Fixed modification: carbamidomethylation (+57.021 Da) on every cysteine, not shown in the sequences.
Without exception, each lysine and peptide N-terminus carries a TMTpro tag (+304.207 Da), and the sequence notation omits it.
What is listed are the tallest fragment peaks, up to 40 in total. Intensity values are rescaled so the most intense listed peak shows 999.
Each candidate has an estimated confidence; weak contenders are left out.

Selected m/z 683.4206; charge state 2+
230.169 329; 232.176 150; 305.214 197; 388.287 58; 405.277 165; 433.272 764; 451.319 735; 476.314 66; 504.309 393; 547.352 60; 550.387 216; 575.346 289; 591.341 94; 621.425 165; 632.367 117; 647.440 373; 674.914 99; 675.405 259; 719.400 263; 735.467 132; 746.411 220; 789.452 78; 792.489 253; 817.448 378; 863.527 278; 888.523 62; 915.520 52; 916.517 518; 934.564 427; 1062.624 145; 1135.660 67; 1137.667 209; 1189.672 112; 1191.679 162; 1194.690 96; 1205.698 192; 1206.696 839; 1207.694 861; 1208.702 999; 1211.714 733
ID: QASQPVK
ID confidence: very strong
Modified residues: only the fixed ones
Calculated monoisotopic mass: 1364.8273 Da
Intensity explained: 29%
Bond coverage: 6 of 6
Observed mass: 1364.827 Da
Residues the ladder does not order: none
Peak identities:
whole tag: 305.214
a(1): 405.277
b(1): 433.272
y(1): 451.319
a(2): 476.314
b(2): 504.309
y(2): 550.387
b(3): 591.341
y(3): 647.440
b(4): 719.400
b(6): 915.520

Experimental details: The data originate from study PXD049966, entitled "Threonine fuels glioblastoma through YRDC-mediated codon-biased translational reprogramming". Organism of origin: Homo sapiens. The study asks how threonine and the tRNA t6A-modifying enzyme YRDC support elevated translation in glioblastoma stem cells. Proteomes of patient-derived glioblastoma stem cells grown in control or threonine-altered medium were compared using multiplexed TMTpro labelling. Sample details: strain: GSC456; material: glioblastoma stem cells; health: glioblastoma; fraction: 04. Proteolytic enzyme: trypsin. Data were collected with HCD fragmentation on Orbitrap Fusion Lumos.